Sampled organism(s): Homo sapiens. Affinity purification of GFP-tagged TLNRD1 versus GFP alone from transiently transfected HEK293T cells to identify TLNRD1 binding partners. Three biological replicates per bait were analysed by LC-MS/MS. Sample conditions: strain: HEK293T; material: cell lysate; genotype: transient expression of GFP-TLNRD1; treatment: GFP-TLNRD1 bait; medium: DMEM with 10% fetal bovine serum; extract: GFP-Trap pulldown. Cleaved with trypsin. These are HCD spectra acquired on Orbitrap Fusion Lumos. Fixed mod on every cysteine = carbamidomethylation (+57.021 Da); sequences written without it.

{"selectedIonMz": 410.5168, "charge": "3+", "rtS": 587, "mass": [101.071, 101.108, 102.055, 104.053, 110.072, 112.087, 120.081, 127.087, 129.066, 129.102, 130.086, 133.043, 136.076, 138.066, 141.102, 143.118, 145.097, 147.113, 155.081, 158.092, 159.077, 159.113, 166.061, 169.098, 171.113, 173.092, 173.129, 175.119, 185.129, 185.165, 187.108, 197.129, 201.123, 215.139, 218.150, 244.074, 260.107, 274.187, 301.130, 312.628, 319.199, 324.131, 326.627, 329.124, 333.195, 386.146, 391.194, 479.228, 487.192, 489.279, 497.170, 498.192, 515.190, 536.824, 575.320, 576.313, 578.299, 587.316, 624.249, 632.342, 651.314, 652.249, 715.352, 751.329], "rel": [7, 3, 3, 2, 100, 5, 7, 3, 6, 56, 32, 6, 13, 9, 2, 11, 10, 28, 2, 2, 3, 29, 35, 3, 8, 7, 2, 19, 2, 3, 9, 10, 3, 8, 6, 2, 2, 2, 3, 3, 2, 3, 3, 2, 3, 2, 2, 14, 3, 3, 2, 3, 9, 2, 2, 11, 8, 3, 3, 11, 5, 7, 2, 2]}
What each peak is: {"y1": 147.113, "y2": 218.150, "y3": 319.199, "y4": 479.228, "y5": 578.299, "y6": 715.352, "b1": 166.061, "b2": 329.124, "b3": 386.146, "b4": 515.190, "b5": 652.249, "b5++": 326.627, "y1-H2O": 129.102, "y1-NH3": 130.086, "y2-NH3": 201.123, "a1": 138.066, "a2": 301.130, "a4": 487.192, "a5": 624.249, "internal TA-CO": 145.097, "internal TA-H2O": 155.081, "internal TA": 173.092, "internal VC": 260.107, "internal GEH": 324.131, "imm K": 101.108, "imm E": 102.055, "imm H": 110.072, "imm C(cam)": 133.043, "imm Y": 136.076}
What it could be:
1. (fo)-HYGEHVCTAK, 0.90
Mods: formylation on the N-terminus; Formula: C52H76N16O17S; Calculated mass: 1228.5295 Da; Mass error: -0.8 ppm; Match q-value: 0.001; Protein: Myb-binding protein 1A (MYBBP1A, Q9BQG0); Species: Homo sapiens; Measured neutral mass: 1228.529 Da